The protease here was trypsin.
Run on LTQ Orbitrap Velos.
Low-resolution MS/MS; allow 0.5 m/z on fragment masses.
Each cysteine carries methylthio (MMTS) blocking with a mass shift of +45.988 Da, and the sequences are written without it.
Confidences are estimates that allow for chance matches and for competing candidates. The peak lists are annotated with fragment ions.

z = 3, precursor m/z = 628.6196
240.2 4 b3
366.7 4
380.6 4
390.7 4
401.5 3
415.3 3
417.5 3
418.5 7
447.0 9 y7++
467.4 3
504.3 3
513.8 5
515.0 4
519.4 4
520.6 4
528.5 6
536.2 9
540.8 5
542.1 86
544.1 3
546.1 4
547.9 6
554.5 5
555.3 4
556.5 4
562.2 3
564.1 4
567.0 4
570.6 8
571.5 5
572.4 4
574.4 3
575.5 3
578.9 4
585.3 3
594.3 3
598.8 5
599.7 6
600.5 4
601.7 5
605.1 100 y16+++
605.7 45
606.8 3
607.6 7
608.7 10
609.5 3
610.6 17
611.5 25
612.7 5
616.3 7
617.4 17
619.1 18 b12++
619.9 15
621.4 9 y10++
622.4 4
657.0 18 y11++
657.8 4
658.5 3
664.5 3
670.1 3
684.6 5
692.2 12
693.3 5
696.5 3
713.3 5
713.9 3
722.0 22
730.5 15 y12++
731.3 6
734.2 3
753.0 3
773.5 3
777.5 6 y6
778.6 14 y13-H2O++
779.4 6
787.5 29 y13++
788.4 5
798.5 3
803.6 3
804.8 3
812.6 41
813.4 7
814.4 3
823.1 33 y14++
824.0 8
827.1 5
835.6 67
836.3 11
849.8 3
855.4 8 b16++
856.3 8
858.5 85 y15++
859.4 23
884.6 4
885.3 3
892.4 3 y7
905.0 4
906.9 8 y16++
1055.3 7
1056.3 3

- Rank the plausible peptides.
  1. APAANFAFSDDEEDTKR 99%

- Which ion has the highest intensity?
  The peak at m/z 605.1 comes from y16+++, that is, the last 16 residues (PAANFAFSDDEEDTKR), charge 3+.

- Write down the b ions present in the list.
  b3, b12 and b16.

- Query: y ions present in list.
  y6, y7, y10, y11, y12, y13, y14, y15 and y16.

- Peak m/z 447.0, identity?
  For m/z 447.0, the assignment is y7++: the last 7 residues (DEEDTKR), charge 2+.